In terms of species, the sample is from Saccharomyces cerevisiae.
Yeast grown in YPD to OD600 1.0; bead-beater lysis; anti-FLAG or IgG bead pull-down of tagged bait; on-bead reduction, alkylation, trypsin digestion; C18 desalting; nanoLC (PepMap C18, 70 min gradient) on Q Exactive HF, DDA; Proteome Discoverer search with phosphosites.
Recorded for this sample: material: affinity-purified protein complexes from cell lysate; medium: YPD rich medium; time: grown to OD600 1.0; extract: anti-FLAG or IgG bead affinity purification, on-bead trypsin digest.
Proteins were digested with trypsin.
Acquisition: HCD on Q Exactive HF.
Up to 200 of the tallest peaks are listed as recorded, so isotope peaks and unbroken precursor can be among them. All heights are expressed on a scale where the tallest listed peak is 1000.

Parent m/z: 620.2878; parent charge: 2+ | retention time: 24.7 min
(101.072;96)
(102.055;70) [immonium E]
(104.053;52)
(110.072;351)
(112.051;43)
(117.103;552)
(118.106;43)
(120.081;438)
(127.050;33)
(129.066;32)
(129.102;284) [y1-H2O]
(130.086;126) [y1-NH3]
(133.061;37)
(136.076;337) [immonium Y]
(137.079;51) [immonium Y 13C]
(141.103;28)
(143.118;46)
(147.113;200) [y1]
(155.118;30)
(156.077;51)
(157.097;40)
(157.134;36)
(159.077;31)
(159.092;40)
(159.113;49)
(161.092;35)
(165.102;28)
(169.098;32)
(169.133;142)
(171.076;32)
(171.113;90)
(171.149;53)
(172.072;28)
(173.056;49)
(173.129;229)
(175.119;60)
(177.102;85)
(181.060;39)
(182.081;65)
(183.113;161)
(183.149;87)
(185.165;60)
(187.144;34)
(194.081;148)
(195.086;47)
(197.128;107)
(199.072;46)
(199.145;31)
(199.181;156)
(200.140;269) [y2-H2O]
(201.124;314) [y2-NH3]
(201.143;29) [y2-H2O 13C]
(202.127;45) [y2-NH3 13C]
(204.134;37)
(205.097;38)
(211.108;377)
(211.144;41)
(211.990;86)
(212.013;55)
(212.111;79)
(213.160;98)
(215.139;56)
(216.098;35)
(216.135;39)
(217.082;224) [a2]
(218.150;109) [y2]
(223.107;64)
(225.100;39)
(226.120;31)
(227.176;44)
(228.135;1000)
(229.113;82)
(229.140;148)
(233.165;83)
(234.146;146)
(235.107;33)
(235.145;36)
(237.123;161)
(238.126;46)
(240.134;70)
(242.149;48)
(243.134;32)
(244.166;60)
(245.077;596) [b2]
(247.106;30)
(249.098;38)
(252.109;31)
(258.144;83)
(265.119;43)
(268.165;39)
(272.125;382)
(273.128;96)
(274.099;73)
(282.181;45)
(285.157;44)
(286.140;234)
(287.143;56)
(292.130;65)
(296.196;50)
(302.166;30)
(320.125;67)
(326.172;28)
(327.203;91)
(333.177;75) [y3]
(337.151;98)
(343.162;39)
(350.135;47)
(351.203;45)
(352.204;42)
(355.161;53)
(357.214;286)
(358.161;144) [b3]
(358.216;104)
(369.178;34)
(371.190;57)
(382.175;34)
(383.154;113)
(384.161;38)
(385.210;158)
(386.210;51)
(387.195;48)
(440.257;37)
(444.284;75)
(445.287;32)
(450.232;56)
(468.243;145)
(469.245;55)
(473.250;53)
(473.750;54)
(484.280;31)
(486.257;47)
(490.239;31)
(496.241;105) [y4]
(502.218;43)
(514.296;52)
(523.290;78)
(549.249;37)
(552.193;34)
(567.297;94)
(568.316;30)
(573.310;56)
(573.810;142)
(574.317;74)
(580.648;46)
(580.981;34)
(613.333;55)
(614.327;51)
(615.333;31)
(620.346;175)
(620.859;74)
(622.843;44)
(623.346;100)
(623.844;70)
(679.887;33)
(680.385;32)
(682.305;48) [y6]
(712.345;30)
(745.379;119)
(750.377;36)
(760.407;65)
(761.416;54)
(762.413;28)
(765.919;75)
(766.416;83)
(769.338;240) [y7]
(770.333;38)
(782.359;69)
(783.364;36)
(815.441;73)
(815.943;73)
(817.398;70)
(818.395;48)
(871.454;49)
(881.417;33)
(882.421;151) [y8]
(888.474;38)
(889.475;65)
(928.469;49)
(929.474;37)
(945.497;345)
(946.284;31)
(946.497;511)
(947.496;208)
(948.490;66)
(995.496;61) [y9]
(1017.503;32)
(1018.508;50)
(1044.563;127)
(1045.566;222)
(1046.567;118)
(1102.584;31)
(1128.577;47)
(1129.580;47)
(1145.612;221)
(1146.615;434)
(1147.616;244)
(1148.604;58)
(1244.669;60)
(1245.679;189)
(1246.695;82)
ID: DELLSDAYDAK
Reliability: confident, 99%
Could also be: nothing close
Mods: none; Formula: C53H82N12O22; Mass error: -4.5 ppm; Intensity explained: 18%; Backbone bonds with an ion: 8 of 10; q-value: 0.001; Protein match: Translationally-controlled tumor protein homolog (TMA19, P35691); Organism: Saccharomyces cerevisiae; Peptide ends: one end was not made by the enzyme; Stretches of unproven order: D1-E2, D6-A7